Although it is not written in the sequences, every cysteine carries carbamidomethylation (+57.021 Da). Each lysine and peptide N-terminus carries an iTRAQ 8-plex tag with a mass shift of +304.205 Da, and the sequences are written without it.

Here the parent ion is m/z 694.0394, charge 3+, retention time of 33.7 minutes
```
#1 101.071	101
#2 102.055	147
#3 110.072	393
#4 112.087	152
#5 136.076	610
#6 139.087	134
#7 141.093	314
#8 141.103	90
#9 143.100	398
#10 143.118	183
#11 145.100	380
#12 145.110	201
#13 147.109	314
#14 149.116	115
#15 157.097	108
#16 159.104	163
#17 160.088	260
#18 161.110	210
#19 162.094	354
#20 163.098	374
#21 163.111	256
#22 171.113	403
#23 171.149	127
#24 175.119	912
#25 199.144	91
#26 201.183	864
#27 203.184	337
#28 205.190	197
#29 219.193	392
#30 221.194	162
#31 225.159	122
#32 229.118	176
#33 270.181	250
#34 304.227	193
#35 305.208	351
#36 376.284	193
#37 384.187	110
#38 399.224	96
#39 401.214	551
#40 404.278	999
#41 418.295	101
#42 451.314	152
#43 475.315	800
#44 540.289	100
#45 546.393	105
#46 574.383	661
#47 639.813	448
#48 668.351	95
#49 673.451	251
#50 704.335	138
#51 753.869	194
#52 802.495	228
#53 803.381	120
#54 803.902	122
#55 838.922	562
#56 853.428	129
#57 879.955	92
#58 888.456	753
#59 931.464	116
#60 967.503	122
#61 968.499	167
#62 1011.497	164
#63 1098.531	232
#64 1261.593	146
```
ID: VAVVQ(deam)YSGTGQQRPER
Confidence: probable
Other contenders: none close
Molecular formula: C82[13C]7H146N27[15N]O29 | Monoisotopic mass: 2079.1016 Da | Explained intensity: 53% | Cleavages seen: 7 of 15 | Protein match: Collagen alpha-1(VI) chain (COL6A1, P12109) | Neutral mass: 2079.096 Da
Peak labels:
```
#1 101.071	101 (immonium Q)
#2 102.055	147 (immonium E)
#3 110.072	393 (none)
#4 112.087	152 (immonium R-NH3)
#5 136.076	610 (immonium Y)
#6 139.087	134 (none)
#7 141.093	314 (none)
#8 141.103	90 (none)
#9 143.100	398 (none)
#10 143.118	183 (internal AV-CO)
#11 145.100	380 (none)
#12 145.110	201 (none)
#13 147.109	314 (none)
#14 149.116	115 (none)
#15 157.097	108 (none)
#16 159.104	163 (none)
#17 160.088	260 (none)
#18 161.110	210 (none)
#19 162.094	354 (none)
#20 163.098	374 (none)
#21 163.111	256 (none)
#22 171.113	403 (internal AV)
#23 171.149	127 (internal VV-CO)
#24 175.119	912 (y1)
#25 199.144	91 (internal VV)
#26 201.183	864 (none)
#27 203.184	337 (none)
#28 205.190	197 (none)
#29 219.193	392 (none)
#30 221.194	162 (none)
#31 225.159	122 (none)
#32 229.118	176 (internal VQ(deam))
#33 270.181	250 (internal AVV)
#34 304.227	193 (none)
#35 305.208	351 (none)
#36 376.284	193 (a1)
#37 384.187	110 (y3-NH3)
#38 399.224	96 (internal AVVQ(deam))
#39 401.214	551 (y3)
#40 404.278	999 (b1)
#41 418.295	101 (none)
#42 451.314	152 (none)
#43 475.315	800 (b2)
#44 540.289	100 (y4-NH3)
#45 546.393	105 (a3)
#46 574.383	661 (b3)
#47 639.813	448 (y11²⁺)
#48 668.351	95 (y5-NH3)
#49 673.451	251 (b4)
#50 704.335	138 (y12²⁺)
#51 753.869	194 (y13²⁺)
#52 802.495	228 (b5)
#53 803.381	120 (none)
#54 803.902	122 (none)
#55 838.922	562 (y15²⁺)
#56 853.428	129 (y7-NH3)
#57 879.955	92 (none)
#58 888.456	753 (none)
#59 931.464	116 (none)
#60 967.503	122 (none)
#61 968.499	167 (none)
#62 1011.497	164 (y9-NH3)
#63 1098.531	232 (y10-NH3)
#64 1261.593	146 (y11-NH3)
```

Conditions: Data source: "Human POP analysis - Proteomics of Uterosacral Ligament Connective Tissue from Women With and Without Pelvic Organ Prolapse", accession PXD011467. Taxonomy: Homo sapiens. Sample details: material: uterosacral ligament connective tissue. Protease: trypsin. The mass spectrometer was Q Exactive.